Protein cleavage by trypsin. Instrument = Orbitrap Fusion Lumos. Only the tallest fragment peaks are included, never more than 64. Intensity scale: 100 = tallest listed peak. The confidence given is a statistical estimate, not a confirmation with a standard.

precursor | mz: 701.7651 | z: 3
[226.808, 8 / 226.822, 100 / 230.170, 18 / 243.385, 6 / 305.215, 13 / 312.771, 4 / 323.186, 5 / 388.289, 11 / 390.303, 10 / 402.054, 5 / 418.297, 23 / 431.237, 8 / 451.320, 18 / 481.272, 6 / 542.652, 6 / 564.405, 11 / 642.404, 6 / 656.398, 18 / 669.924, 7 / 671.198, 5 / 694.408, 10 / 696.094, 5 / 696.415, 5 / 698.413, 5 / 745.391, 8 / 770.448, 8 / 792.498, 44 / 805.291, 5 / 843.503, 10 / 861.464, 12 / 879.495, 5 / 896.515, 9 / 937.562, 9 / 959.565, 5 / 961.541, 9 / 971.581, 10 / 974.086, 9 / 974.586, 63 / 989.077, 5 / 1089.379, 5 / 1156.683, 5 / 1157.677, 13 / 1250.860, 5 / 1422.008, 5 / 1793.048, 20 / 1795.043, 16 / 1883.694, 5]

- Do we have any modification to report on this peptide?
  The answer is yes: a TMTpro tag on the N-terminus, a TMTpro tag on K6 and a TMTpro tag on K10.

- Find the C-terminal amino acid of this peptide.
  K (lysine).

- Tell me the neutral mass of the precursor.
  Take the m/z, subtract 1.00728, multiply what remains by 3, and you get 2102.273 Da.

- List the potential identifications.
  #1 (tmtpro)-IFEANK(tmtpro)PMLK(tmtpro) | almost certain, 99%

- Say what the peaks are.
  451.320 = y(1) | 564.405 = y(2) | 792.498 = y(4) | 669.924 = y(6)++ | 843.503 = y(9)++ | 418.297 = b(1) | 694.408 = b(3) | 879.495 = b(5) | 656.398 = b(6)++ | 770.448 = b(8)++ | 696.415 = b(7)-NH3++ | 390.303 = a(1) | 696.094 = prec-NH3+++ | 305.215 = cleaved tag

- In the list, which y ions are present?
  y1, y2, y4, y6 and y9.

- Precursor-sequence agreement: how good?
  Referenced to the computed m/z of 701.7654, the error is -0.4 ppm.